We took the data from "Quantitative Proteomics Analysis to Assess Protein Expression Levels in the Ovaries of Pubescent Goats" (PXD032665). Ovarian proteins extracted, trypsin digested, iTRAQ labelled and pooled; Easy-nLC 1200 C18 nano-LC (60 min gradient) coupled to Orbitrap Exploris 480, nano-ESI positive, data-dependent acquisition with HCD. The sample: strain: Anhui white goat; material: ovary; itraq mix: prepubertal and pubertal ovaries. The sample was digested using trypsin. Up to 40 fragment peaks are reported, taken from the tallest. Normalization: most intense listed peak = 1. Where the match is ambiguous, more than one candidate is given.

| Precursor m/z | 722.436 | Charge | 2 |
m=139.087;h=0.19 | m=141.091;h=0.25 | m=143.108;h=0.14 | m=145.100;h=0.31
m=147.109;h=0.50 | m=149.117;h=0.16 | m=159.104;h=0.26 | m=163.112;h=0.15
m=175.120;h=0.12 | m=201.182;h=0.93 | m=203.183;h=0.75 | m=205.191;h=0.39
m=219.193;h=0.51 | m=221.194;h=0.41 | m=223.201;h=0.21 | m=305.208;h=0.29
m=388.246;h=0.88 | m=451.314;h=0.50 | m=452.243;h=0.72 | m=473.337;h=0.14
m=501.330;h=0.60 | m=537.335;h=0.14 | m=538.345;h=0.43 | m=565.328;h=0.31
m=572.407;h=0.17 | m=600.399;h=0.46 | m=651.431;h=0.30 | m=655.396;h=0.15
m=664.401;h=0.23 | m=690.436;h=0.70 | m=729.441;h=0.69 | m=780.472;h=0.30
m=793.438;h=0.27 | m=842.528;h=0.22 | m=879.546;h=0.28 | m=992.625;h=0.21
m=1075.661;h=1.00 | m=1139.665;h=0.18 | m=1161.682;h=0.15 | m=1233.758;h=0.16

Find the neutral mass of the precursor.
Computed: 1442.857 Da. Method: (m/z − 1.00728) × 2.

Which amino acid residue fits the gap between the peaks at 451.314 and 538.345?
Gap of 87.031 observed, consistent with residue mass 87.032 for serine (S).

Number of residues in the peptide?
The peptide is 7 residues long.

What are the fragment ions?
{"y1": 451.314, "y2": 538.345, "y3": 651.431, "y4": 780.472, "y5": 879.546, "y6": 992.625, "b1": 452.243, "b2": 565.328, "b3": 664.401, "b4": 793.438, "b2-CH4SO": 501.330, "b3-CH4SO": 600.399, "b4-CH4SO": 729.441, "b5-CH4SO": 842.528, "a2": 537.335, "precursor-CH4SO²⁺": 690.436, "whole tag": 305.208}

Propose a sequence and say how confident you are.
1) [+304.2054]-M[+15.9949]LVELSK[+304.2054]	0.99

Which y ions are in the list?
y1, y2, y3, y4, y5 and y6.

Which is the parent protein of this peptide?
T-complex protein 1 subunit delta (CCT4, A0A452EJT8), residues 96 to 102 (shared; other genes: 1).